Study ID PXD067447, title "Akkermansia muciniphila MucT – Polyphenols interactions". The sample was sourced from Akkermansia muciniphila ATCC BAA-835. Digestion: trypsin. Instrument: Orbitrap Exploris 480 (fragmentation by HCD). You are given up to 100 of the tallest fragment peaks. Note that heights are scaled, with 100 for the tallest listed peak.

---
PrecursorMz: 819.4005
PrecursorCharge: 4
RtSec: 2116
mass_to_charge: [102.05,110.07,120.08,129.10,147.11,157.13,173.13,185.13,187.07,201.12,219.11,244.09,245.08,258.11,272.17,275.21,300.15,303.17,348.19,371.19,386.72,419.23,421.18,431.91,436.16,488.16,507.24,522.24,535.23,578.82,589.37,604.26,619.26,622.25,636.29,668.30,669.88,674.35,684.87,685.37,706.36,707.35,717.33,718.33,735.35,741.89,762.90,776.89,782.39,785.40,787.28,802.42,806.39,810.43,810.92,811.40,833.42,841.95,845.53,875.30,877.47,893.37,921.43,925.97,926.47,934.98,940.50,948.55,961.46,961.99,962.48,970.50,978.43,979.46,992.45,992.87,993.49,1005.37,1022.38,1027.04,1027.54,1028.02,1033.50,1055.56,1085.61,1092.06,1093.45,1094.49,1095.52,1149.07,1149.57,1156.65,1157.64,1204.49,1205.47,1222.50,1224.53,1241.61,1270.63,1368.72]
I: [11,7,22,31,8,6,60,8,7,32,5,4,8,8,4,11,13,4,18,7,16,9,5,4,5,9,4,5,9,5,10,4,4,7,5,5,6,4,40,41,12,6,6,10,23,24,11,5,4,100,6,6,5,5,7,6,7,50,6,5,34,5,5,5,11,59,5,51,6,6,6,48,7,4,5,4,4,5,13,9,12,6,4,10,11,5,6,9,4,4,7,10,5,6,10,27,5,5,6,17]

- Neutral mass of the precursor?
  (m/z − 1.00728) × 4 = 3273.573 Da.

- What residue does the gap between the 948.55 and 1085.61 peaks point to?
  The gap is 137.06, which matches histidine (H), residue mass 137.06.

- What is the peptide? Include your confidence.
  SIFACNVNEDELADAISNPDAHPYVSQVKK
Assignment confidence: 99%

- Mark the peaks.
  immonium E at 102.05 | immonium H at 110.07 | immonium F at 120.08 | y1-H2O at 129.10 | y1 at 147.11 | internal LA-CO at 157.13 | a2 at 173.13 | internal LA at 185.13 | internal AD at 187.07 | b2 at 201.12 | internal FA at 219.11 | internal NE at 244.09 | internal ED at 245.08 | internal ADA at 258.11 | y2 at 275.21 | internal LAD at 300.15 | b3 at 348.19 | internal LADA at 371.19 | b4 at 419.23 | internal PDAH at 421.18 | internal FACN at 436.16 | internal NEDE at 488.16 | b5 at 522.24 | y10++ at 578.82 | y5 at 589.37 | b6-NH3 at 619.26 | b6 at 636.29 | internal PYVSQV at 674.35 | y12++ at 684.87 | y12++ iso1 at 685.37 | a7 at 707.35 | b7-H2O at 717.33 | b7-NH3 at 718.33 | b7 at 735.35 | y13++ at 741.89 | y14-NH3++ at 776.89 | y14++ at 785.40 | y15-NH3++ at 833.42 | y15++ at 841.95 | y16++ at 877.47 | y17-H2O++ at 925.97 | y17-NH3++ at 926.47 | y17++ at 934.98 | y8 at 948.55 | y18-NH3++ at 961.99 | y18++ at 970.50 | b9 at 978.43 | y19++ at 1027.04 | y19++ iso1 at 1027.54 | y9 at 1085.61 | b10 at 1093.45 | y21++ at 1149.07 | y21++ iso1 at 1149.57 | y10 at 1156.65 | b11-H2O at 1204.49 | b11-NH3 at 1205.47 | b11 at 1222.50 | y23++ at 1270.63 | y12 at 1368.72

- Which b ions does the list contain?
  b2, b3, b4, b5, b6, b7, b9, b10 and b11.